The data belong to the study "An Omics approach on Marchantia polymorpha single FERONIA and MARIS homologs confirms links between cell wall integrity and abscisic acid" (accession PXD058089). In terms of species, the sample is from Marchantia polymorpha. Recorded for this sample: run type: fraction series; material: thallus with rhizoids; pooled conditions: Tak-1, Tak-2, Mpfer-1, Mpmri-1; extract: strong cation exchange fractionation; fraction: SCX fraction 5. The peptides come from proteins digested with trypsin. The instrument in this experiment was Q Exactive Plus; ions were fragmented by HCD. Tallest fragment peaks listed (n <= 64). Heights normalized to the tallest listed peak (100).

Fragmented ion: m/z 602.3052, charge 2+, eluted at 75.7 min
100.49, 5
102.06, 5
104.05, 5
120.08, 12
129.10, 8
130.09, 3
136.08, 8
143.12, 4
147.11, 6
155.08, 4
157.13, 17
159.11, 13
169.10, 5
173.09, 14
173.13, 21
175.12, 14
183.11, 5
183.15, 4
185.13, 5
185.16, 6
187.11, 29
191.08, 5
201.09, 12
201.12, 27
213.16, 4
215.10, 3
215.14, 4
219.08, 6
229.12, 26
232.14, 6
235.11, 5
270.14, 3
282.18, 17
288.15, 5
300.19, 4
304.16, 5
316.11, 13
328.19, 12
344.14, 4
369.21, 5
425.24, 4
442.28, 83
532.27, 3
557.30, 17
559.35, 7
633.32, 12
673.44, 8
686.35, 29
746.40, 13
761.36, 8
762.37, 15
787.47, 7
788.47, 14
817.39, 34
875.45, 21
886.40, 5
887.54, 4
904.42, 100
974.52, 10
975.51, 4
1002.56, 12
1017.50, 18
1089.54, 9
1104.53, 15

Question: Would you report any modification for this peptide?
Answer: No, none to report.

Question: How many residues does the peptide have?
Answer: It has 11 residues.

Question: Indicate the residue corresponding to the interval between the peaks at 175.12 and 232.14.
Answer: The gap is 57.02, which matches glycine (G), residue mass 57.02.

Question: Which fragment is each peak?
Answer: 904.42 is y8, 442.28 is y4, 817.39 is y7, 187.11 is b2, 686.35 is y6, 201.12 is int. SI, 173.13 is int. SI-CO, 1017.50 is y9, 282.18 is b3-H2O, 557.30 is y5, 1104.53 is y10, 175.12 is y1, 159.11 is a2, 219.08 is int. SM, 232.14 is y2, 183.11 is int. SI-H2O, 102.06 is imm(E), 369.21 is b4-H2O, 169.10 is b2-H2O, 191.08 is int. SM-CO, 104.05 is imm(M), 288.15 is int. SIS, 300.19 is b3, 270.14 is int. SIS-H2O

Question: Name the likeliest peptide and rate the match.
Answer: VSISMEDPLGR
Confidence: very strong, 99%

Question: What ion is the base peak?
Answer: Peak at m/z 904.42, assigned y8: the last 8 residues (SMEDPLGR), charge 1+.

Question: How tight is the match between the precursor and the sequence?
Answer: We calculate m/z 602.3055, so the error is -0.6 ppm.

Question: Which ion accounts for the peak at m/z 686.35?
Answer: The ion y6 gives the peak at m/z 686.35; it corresponds to the last 6 residues (EDPLGR), charge 1+.